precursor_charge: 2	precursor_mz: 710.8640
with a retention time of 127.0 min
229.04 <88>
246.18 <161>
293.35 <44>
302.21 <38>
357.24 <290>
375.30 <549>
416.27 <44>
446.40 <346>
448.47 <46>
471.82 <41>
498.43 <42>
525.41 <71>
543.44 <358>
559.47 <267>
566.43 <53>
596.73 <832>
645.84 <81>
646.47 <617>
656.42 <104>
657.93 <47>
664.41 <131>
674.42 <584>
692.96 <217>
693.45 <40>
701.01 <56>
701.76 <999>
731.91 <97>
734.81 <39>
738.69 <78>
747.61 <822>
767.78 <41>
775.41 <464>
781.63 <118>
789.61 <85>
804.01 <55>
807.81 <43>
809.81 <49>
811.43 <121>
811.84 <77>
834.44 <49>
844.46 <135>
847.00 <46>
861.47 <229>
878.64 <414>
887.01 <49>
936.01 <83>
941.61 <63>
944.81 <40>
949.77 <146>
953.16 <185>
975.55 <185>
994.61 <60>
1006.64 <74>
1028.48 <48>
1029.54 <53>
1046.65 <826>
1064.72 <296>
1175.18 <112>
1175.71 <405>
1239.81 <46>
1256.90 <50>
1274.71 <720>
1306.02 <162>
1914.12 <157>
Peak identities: [(246.18, "y2"), (357.24, "b3"), (375.30, "y3"), (446.40, "y4"), (525.41, "b5-H2O"), (543.44, "b5"), (559.47, "y5"), (596.73, "y11 2+"), (646.47, "y6"), (656.42, "b6-H2O"), (674.42, "b6"), (701.76, "precursor-H2O 2+"), (747.61, "y7"), (775.41, "b7"), (834.44, "a8"), (844.46, "b8-H2O"), (878.64, "y8"), (949.77, "y9"), (975.55, "b9"), (1028.48, "b10-H2O"), (1029.54, "b10-NH3"), (1046.65, "b10"), (1064.72, "y10"), (1175.71, "b11"), (1274.71, "b12")]
Rank 1: DLQDAMTSLAEVK, 99%
Molecular formula: C59H101N15O23S
Theoretical neutral mass: 1419.6915 Da
Error: +15.4 ppm
Cleavages seen: 11 of 12
Protein's organism: Desulfonema limicola
Precursor neutral mass: 1419.713 Da
Order taken from the database: D1-L2

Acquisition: The sample was obtained from Desulfonema limicola str. Jadebusen. The enzyme used for digestion was trypsin. Data were collected on Bruker Daltonics amaZon series. Fragment tolerance: 0.5 m/z.